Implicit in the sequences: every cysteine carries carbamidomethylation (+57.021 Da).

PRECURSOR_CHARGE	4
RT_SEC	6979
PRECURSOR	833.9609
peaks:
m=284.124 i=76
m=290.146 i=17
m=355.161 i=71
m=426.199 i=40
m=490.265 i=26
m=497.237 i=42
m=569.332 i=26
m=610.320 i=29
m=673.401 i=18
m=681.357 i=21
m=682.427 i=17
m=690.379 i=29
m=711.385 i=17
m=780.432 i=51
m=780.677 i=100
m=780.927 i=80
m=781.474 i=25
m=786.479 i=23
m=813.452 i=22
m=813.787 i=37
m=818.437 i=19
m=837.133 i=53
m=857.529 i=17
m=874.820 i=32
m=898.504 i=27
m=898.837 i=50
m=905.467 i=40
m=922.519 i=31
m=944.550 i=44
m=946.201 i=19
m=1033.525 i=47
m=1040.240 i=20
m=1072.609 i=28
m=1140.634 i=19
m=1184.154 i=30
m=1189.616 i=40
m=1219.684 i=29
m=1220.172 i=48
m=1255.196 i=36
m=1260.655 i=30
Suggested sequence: LTPGEAAALAASAELLRPATGDALQSALQKLER
Reliability: good
Theoretical neutral mass: 3331.8100 Da
Matched intensity: 66%
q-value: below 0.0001
Organism: Myxococcus xanthus
Peak assignments: y31 4+ isotope 780.677, y31 4+ 2nd isotope 780.927, int PGE 284.124, int PGEA 355.161, y24 3+ 837.133, y31 4+ 780.432, y26 3+ isotope 898.837, y8 944.550, int PGEAAA 497.237, int PGEAA 426.199, y23 3+ isotope 813.787, y24 2+ 1255.196, y25 3+ 874.820, y22 2+ 1184.154, y23 2+ 1219.684, y9 1072.609, y26 3+ 898.504, y6 786.479, y23 3+ 813.452, y31 3+ 1040.240, y21 2+ 1140.634, y5 673.401, y7 857.529

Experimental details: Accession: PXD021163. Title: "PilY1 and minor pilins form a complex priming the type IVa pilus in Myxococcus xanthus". The sample was sourced from Myxococcus xanthus DK 1622. Conditions of this sample: strain: DK1622 derivative. Proteolysis: trypsin. MS/MS acquired on Q Exactive.